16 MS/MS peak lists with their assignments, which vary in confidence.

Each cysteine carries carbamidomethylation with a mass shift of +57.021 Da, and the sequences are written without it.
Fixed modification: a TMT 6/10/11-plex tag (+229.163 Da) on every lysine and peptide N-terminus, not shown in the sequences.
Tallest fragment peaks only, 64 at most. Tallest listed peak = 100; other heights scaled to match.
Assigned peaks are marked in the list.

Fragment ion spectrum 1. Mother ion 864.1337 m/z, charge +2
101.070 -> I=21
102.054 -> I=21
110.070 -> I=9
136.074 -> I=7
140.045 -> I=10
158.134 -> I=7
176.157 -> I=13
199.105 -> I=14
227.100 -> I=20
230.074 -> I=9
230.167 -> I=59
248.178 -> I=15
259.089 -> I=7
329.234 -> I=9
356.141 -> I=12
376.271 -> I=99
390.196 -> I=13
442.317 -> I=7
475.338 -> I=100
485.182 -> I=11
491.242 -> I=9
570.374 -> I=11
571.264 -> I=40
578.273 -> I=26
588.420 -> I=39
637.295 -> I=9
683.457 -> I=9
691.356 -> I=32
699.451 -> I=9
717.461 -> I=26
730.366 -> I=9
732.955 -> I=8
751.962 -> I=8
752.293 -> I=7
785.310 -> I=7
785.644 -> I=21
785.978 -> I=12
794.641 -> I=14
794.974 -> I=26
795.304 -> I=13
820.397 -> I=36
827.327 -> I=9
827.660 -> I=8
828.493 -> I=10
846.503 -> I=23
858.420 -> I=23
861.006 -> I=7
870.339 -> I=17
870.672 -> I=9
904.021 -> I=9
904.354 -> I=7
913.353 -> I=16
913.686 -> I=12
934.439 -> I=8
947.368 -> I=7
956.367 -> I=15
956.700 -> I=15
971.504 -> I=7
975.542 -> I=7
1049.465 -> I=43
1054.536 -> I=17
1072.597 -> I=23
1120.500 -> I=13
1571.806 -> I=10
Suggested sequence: unassigned
Measured neutral mass: 1726.253 Da

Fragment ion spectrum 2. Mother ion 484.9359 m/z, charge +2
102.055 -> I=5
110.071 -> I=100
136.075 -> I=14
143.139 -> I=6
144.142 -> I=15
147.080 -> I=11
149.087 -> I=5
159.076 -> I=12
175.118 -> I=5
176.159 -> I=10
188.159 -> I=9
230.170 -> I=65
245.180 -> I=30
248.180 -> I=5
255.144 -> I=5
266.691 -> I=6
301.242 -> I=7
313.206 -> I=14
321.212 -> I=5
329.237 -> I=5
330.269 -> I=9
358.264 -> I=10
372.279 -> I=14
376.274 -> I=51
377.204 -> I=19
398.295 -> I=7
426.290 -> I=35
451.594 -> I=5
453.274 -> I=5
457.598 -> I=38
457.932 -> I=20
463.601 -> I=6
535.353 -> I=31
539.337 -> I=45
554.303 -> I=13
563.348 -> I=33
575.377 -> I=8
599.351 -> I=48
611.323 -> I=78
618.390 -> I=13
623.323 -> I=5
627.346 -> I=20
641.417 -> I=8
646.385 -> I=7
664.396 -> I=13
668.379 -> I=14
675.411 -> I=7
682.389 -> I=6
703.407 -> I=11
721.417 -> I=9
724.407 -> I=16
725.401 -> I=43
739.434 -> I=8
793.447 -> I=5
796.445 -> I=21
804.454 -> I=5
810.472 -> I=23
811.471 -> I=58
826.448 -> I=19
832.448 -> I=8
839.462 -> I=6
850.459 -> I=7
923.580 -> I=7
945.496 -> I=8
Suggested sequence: not identified
Measured neutral mass: 967.857 Da

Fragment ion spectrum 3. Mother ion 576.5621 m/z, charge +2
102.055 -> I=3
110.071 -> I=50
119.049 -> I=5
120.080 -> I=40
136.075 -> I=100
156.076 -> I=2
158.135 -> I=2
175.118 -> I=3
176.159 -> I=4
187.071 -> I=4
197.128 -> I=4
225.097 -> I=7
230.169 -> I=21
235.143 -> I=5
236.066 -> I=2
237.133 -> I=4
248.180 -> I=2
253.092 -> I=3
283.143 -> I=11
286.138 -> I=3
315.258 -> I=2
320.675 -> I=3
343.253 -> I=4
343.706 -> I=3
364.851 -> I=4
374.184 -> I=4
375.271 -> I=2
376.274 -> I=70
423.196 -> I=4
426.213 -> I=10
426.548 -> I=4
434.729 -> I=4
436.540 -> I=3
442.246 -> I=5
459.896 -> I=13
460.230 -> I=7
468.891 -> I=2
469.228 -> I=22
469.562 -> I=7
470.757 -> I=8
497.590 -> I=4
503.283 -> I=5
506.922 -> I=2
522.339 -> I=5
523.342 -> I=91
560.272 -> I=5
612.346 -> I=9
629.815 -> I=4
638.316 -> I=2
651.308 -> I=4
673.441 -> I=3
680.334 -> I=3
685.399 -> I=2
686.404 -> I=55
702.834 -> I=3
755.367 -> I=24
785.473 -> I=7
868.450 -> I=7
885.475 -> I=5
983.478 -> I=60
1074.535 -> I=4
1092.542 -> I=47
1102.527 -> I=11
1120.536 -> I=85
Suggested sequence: unidentified
Measured neutral mass: 1151.110 Da

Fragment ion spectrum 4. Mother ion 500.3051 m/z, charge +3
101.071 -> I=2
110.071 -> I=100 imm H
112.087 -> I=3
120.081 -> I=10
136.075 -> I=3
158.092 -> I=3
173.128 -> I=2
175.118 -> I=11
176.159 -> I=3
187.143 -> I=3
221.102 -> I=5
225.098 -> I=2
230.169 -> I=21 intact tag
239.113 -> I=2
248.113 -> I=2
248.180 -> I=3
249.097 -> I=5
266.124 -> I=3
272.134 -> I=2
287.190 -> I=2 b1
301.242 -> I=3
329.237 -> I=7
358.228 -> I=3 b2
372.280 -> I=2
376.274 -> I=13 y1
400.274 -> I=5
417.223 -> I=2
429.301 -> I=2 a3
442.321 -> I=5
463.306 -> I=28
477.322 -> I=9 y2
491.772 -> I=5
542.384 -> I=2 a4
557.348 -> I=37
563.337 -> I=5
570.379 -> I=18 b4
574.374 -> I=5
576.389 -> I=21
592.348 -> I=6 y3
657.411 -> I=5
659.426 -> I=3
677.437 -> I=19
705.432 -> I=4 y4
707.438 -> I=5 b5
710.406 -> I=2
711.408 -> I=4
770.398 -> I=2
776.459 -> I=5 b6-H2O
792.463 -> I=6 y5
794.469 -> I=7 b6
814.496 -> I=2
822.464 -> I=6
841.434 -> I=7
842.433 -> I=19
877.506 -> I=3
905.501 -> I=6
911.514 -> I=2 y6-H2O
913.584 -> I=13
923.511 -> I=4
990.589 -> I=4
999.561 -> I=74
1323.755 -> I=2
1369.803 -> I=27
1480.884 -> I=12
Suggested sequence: GAVIHSLDTK [firm]
Elemental formula: C61[13C]8H117N15[15N]2O19; Matched intensity: 34%; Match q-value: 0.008; Source protein: DnaJ homolog subfamily C member 10 (NEMVEDRAFT_v1g163820, A7RXE0); Measured neutral mass: 1497.893 Da
Probably mixed in: VLDQHTLSK [z=3] - 442.321 is b2, 463.306 is y2, 557.348 is b3, 576.389 is y3, 677.437 is y4, 814.496 is y5, 822.464 is b5, 923.511 is b6

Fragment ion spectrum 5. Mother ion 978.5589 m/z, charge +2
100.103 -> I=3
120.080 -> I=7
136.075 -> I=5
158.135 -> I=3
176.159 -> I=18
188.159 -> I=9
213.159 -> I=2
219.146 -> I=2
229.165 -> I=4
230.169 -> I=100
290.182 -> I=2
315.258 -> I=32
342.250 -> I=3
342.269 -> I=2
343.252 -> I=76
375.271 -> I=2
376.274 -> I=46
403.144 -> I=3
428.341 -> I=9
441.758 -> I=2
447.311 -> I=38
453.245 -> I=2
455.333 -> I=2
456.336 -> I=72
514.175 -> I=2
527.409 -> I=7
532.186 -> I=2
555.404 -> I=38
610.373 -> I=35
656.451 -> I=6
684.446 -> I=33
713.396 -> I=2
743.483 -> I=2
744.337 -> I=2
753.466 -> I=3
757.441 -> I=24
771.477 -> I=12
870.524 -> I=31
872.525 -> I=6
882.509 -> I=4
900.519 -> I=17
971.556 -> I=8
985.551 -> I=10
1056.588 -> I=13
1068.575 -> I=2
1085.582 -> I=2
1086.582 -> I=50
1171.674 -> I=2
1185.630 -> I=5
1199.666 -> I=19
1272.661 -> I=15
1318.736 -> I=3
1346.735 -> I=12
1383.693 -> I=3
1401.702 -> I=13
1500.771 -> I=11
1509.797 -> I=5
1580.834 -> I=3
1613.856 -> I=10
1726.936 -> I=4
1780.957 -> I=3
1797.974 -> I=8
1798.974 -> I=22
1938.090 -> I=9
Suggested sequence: no reliable match
Measured neutral mass: 1955.103 Da

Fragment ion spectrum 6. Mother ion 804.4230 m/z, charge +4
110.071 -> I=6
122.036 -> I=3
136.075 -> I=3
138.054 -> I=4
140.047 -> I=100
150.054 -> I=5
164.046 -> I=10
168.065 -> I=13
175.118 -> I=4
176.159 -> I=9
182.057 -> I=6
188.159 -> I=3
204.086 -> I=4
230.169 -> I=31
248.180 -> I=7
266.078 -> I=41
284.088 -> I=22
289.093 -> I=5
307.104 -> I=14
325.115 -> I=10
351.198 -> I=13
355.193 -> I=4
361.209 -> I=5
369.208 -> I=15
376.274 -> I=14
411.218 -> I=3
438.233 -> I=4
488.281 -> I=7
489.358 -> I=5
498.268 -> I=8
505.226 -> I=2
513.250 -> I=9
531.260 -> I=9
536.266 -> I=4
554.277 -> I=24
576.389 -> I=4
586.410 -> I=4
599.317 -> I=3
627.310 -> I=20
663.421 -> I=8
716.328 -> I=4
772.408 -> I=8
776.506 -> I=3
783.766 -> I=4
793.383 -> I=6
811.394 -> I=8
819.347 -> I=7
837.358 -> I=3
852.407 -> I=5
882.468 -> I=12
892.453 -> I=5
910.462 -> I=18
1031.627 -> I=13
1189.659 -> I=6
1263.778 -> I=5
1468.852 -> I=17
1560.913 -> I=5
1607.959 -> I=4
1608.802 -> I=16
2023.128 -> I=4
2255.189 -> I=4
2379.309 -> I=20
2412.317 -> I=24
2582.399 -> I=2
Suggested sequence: no peptide assigned
Measured neutral mass: 3213.663 Da

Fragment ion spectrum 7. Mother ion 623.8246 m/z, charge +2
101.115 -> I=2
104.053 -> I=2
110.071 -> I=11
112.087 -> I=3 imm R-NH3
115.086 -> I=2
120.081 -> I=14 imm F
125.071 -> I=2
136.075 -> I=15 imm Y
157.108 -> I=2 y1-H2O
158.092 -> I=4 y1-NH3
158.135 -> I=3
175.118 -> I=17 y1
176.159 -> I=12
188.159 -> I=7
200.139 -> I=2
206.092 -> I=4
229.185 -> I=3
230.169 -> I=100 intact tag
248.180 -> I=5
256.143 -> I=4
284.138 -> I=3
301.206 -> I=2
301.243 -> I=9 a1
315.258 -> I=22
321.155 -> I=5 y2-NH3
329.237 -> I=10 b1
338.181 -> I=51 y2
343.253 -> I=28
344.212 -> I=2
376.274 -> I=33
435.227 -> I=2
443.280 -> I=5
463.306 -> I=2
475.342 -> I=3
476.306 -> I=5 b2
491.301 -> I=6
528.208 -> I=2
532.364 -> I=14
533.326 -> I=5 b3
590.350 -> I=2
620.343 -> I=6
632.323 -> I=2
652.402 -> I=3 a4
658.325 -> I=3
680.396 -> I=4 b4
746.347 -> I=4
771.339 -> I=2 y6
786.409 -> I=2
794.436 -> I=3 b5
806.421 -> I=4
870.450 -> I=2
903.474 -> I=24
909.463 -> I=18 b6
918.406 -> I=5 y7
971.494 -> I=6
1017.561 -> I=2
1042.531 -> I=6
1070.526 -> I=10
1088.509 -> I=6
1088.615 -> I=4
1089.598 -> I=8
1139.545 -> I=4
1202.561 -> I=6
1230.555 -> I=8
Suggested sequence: VFGFNDYR [good]
Elemental formula: C56[13C]4H84N13[15N]O15; Matched intensity: 48%; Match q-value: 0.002; Source protein: VWFA domain-containing protein (NEMVEDRAFT_v1g196376, A7RFD3); Measured neutral mass: 1245.635 Da

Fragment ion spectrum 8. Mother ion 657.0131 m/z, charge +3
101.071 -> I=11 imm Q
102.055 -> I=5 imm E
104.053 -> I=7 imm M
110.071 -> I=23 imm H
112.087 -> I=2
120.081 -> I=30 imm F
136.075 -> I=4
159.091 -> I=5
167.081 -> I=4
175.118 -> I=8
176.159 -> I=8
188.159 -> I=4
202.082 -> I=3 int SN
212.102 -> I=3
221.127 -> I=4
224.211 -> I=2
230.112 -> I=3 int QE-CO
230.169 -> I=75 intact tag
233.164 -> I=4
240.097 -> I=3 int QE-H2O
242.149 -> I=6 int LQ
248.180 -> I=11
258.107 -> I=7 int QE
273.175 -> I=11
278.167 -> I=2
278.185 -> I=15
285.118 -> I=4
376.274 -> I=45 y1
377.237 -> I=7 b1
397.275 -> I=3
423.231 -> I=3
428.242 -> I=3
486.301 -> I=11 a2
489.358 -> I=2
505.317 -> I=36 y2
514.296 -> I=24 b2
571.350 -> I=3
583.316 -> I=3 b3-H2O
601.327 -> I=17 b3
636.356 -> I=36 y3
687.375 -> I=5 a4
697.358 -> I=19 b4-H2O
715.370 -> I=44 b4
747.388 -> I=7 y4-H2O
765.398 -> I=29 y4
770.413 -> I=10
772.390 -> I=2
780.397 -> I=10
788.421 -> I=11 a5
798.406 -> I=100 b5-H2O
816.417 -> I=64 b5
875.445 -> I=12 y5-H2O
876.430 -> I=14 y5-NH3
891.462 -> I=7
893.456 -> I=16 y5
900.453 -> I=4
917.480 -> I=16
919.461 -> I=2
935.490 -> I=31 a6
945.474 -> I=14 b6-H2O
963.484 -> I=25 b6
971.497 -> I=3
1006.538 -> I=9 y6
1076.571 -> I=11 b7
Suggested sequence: FHSNTFLQEMEK [firm]
Elemental formula: C83[13C]8H139N19[15N]2O25S; Matched intensity: 83%; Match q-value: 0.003; Source protein: Uncharacterized protein (NEMVEDRAFT_v1g96749, A7RXC9); Measured neutral mass: 1968.017 Da

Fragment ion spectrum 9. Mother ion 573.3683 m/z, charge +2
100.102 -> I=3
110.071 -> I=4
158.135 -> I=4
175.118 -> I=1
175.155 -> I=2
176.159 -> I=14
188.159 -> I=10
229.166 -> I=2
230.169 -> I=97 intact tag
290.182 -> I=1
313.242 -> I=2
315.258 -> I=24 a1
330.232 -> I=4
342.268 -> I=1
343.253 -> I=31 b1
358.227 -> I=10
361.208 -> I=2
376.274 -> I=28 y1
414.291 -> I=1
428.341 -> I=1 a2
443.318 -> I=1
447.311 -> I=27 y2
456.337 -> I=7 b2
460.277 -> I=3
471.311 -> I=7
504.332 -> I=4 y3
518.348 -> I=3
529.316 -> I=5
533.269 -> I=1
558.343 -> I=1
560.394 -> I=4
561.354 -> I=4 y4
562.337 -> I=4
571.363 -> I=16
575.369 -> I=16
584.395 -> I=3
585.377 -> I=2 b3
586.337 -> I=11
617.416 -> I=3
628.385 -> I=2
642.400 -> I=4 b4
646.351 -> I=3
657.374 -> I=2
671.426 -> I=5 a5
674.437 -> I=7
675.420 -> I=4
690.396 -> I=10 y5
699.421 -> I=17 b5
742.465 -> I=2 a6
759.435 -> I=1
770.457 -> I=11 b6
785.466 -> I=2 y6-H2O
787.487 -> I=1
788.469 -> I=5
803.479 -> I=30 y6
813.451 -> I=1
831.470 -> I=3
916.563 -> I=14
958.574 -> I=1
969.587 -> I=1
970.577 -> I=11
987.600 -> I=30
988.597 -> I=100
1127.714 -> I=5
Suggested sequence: LLEGGAK [fair]
Measured neutral mass: 1144.722 Da

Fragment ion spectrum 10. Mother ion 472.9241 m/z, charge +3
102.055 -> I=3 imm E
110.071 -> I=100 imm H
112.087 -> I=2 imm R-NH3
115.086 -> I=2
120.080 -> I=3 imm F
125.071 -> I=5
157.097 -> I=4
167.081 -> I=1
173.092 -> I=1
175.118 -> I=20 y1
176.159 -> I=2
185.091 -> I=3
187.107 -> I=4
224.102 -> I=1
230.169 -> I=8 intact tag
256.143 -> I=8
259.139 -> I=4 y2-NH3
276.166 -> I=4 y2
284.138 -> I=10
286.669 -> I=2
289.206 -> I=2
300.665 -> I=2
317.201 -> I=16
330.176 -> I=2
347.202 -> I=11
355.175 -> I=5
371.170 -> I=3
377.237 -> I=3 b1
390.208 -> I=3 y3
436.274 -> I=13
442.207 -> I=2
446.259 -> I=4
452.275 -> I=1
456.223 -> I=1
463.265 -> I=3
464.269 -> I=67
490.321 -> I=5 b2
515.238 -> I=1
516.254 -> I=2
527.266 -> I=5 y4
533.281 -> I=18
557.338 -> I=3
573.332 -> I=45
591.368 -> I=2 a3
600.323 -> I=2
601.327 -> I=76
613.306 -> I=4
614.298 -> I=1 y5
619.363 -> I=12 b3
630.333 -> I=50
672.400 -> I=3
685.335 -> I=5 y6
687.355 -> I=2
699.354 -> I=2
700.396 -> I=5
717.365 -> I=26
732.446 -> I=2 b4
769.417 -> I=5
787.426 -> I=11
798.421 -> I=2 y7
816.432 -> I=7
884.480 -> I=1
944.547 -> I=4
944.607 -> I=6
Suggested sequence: FLEIASHNTR [good]
Elemental formula: C60[13C]4H102N17[15N]O18; Matched intensity: 29%; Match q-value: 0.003; Source protein: MPN domain-containing protein (NEMVEDRAFT_v1g93668, A7RU83); Measured neutral mass: 1415.750 Da

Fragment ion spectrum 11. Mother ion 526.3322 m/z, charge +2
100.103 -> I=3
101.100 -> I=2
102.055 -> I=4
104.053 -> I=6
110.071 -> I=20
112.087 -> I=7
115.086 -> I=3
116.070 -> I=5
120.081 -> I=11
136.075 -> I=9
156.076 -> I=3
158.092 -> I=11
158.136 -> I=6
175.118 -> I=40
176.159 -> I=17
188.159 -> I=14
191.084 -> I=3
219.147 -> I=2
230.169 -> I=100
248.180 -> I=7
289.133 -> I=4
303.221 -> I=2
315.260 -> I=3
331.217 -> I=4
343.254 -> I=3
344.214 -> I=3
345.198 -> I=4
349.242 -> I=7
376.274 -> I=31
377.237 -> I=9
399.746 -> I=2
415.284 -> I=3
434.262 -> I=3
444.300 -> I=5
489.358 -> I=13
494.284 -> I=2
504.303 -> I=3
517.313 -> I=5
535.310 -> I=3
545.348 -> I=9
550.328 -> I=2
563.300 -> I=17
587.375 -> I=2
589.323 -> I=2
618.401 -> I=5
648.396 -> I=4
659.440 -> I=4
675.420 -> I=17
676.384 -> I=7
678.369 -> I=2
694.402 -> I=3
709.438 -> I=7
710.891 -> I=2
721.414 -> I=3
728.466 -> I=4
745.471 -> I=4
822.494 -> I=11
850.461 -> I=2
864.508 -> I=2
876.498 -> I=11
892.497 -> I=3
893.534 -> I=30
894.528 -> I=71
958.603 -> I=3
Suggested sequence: unknown
Measured neutral mass: 1050.650 Da

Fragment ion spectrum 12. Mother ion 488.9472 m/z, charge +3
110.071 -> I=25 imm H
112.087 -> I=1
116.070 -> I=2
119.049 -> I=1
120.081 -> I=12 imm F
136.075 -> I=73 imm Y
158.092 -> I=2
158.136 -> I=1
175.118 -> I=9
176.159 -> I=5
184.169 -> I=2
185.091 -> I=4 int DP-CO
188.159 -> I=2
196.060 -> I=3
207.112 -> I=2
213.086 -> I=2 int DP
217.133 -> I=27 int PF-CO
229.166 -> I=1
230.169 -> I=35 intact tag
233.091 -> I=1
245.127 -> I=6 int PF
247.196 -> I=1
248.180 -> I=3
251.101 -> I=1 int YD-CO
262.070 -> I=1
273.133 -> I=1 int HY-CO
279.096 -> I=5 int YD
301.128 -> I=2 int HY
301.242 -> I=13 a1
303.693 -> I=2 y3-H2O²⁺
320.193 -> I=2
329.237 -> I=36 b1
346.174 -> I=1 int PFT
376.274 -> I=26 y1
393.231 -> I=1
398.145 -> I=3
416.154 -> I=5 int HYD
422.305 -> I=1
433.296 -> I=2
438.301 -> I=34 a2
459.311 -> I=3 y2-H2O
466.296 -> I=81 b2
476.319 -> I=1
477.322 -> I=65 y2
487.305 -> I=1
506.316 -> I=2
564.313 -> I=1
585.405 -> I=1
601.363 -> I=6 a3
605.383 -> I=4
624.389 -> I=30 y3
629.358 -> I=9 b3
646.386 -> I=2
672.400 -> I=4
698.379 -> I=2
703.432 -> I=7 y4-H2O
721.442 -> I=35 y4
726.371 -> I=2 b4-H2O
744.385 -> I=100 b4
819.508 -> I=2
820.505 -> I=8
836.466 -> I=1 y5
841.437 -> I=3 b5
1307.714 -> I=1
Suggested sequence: VHYDPFTK [firm]
Elemental formula: C64[13C]8H107N13[15N]2O17; Matched intensity: 89%; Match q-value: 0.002; Source protein: Carbonic anhydrase (NEMVEDRAFT_v1g101864, A7S2D8); Measured neutral mass: 1463.820 Da

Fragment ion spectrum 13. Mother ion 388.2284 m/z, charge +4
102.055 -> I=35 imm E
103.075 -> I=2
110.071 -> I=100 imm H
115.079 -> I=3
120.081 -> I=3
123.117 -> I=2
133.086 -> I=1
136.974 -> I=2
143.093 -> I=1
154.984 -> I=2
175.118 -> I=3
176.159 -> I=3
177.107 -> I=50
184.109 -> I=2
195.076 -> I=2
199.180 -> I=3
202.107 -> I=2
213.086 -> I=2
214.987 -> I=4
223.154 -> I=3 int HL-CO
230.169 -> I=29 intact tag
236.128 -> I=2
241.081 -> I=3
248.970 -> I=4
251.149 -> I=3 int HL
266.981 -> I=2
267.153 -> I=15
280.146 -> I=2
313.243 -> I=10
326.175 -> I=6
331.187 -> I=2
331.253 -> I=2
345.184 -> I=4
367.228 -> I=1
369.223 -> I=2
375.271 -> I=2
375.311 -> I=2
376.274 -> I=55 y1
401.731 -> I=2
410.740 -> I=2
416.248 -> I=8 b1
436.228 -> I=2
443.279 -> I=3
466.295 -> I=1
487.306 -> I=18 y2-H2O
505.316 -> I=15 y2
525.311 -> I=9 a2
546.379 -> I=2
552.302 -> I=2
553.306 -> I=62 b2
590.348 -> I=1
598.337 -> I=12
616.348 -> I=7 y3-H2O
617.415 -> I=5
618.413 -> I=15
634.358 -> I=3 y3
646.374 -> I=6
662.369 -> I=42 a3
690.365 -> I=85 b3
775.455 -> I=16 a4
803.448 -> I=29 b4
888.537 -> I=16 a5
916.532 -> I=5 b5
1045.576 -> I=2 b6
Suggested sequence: WHHLIEEK [good]
Elemental formula: C67[13C]8H114N16[15N]2O17; Matched intensity: 73%; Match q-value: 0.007; Source protein: C2 domain-containing protein (NEMVEDRAFT_v1g177691, A7RGR5); Measured neutral mass: 1548.884 Da

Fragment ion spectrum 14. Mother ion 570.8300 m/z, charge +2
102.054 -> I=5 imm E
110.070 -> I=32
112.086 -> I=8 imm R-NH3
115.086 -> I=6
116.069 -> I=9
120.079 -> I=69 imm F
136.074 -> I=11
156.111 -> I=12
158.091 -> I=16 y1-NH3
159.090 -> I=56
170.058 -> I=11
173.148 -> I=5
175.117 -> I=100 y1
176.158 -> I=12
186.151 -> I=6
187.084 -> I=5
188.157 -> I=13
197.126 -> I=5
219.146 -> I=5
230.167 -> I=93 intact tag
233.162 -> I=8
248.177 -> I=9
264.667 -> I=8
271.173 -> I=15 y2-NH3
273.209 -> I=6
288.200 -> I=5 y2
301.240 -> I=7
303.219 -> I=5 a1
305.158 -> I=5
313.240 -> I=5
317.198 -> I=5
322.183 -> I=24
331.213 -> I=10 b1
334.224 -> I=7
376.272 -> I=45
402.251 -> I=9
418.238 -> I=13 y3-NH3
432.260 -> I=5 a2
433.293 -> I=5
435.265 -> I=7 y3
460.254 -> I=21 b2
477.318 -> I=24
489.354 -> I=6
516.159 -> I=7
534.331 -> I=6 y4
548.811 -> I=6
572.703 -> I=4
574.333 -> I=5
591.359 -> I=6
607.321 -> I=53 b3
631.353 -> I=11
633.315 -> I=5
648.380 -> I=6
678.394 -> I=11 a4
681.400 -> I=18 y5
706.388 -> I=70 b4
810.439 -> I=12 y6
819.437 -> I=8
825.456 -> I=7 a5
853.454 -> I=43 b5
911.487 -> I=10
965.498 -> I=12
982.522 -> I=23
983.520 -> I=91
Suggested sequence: TEFVFLR [good]
Elemental formula: C52[13C]4H86N11[15N]O13; Matched intensity: 51%; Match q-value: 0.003; Source protein: LicD/FKTN/FKRP nucleotidyltransferase domain-containing protein (NEMVEDRAFT_v1g248114, A7SYN3); Measured neutral mass: 1139.645 Da

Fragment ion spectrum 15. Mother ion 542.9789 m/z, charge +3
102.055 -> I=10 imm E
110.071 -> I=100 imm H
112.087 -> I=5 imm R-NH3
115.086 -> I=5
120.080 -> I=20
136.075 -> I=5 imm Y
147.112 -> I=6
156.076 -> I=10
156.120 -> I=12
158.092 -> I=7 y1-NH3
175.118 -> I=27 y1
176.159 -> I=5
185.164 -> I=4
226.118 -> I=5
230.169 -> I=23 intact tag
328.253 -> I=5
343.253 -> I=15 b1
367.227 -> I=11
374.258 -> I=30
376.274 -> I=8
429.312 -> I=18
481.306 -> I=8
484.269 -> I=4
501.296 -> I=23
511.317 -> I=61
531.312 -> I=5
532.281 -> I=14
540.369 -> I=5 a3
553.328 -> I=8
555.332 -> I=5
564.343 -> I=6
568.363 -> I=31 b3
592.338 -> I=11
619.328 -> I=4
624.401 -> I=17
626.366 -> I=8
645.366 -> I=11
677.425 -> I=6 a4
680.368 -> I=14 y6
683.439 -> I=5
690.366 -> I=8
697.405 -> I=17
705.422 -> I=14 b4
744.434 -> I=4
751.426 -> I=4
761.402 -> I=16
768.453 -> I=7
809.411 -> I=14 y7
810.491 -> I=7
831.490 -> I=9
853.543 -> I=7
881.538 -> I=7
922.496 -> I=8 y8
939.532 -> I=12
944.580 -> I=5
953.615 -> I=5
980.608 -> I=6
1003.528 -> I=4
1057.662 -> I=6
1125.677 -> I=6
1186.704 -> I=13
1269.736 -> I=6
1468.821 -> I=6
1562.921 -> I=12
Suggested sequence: LPQHLEGYLTAR [good]
Elemental formula: C71[13C]4H120N19[15N]O20; Matched intensity: 36%; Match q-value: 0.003; Source protein: PH domain-containing protein (NEMVEDRAFT_v1g200293, A7RPT5); Measured neutral mass: 1625.915 Da

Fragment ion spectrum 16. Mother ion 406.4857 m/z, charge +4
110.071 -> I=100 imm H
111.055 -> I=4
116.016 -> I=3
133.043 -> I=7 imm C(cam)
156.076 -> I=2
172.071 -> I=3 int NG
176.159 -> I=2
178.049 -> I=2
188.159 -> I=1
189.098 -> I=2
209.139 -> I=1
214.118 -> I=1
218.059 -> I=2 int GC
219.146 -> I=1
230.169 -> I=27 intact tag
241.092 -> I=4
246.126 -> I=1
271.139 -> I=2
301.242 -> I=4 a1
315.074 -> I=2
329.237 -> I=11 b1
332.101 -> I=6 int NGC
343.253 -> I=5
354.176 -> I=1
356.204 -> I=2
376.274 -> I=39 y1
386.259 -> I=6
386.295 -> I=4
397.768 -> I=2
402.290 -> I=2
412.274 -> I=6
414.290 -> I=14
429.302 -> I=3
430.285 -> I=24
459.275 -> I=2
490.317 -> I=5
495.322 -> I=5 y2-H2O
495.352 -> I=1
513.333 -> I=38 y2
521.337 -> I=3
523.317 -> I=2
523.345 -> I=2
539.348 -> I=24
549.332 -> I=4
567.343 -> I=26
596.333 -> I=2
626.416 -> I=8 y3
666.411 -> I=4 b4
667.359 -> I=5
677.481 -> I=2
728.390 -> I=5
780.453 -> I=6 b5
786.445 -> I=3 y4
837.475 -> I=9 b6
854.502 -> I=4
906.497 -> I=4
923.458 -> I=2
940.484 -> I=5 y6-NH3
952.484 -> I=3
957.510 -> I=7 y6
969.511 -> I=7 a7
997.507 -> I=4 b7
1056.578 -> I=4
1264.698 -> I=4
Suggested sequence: VSHINGCLHK [good]
Elemental formula: C65[13C]8H121N19[15N]2O18S; Matched intensity: 59%; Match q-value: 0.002; Source protein: beta-N-acetylhexosaminidase (NEMVEDRAFT_v1g241973, A7S0E8); Measured neutral mass: 1621.914 Da

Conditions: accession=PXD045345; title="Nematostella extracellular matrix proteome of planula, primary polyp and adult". In terms of species, the sample is from Nematostella vectensis. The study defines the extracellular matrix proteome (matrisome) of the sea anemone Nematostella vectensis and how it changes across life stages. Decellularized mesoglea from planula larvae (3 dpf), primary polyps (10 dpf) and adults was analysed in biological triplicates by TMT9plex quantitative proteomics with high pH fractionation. Enzyme used for proteolysis: trypsin. Source instrument: Q Exactive.